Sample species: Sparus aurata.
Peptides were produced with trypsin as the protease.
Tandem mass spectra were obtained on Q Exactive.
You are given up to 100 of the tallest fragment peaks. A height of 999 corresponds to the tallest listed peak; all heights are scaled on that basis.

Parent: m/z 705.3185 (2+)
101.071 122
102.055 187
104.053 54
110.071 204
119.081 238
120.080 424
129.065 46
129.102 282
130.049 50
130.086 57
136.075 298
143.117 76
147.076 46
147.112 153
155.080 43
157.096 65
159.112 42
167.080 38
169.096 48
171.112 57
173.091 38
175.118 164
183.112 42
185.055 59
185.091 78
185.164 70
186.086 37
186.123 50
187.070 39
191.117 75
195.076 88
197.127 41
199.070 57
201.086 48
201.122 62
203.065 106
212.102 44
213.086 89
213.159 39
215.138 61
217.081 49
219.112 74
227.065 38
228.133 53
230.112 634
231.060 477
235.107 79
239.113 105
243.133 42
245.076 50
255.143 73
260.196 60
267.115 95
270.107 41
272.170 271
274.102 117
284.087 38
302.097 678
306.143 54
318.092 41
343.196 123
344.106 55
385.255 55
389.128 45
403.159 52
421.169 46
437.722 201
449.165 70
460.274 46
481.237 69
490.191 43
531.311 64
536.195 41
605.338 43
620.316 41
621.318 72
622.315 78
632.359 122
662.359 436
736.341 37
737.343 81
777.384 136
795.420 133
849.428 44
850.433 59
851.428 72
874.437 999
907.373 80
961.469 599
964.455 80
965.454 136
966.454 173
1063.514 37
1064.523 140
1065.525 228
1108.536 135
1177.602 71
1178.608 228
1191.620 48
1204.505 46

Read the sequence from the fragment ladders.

Precursor (2+) at m/z 705.3185: neutral mass 1408.622 Da.

With water plus a proton (19.018) as the starting point, the y ladder from the C-terminus reads:
y1 175.118: +156.100 = R
y2 272.170: +97.052 = P
y3 385.255: +113.085 = L/I
y5 605.338: +220.083 = possibly G + Y
y6 662.359: +57.021 = G
y7 777.384: +115.025 = D
y8 874.437: +97.053 = P
y9 961.469: +87.032 = S
y10 1108.536: +147.067 = F
The last y ion falls 301.09 short of MH+, which corresponds to possibly D + W

b series, reading in from the N-terminus, initial value a proton (1.007):
b2 231.060: +230.053 = a mass that would fit D + D
b3 302.097: +71.037 = A
b4 449.165: +147.068 = F
b5 536.195: +87.030 = S

What the steps support is [230.053 Da]AFSPDG[220.083 Da]LPR; they leave the rest open. Any L could be I.

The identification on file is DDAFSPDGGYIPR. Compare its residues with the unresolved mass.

Gap 230.053 -> DD (230.054)
Gap 220.083 -> GY (220.085)
Peptide mass: 1408.626 Da (calculated).

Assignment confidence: 99%
Fragment annotation: immonium F (120.08) | immonium Y (136.08) | int. SP-CO (157.10) | int. SP-H2O (167.08) | y1 (175.12) | int. SP (185.09) | int. DA (187.07) | int. AF-CO (191.12) | a2 (203.07) | int. PD (213.09) | int. AF (219.11) | b2 (231.06) | int. FS (235.11) | y2-NH3 (255.14) | int. PDG (270.11) | y2 (272.17) | a3 (274.10) | b3-H2O (284.09) | b3 (302.10) | int. AFS (306.14) | y3 (385.26) | a4 (421.17) | y8++ (437.72) | b4 (449.17) | y9++ (481.24) | int. PDGGY (490.19) | b5 (536.20) | y5 (605.34) | y6 (662.36) | y7 (777.38) | y8 (874.44) | y9 (961.47) | y10 (1108.54)
Likely interfering peptide: EDAEELHTPAEVYTAAELK, charge 3, m/z 706.01; its peaks: y1 (147.11) | b2 (245.08) | y2 (260.20) | y4 (460.27) | y5 (531.31) | y6 (632.36) | y7 (795.42) | y11 (1191.62)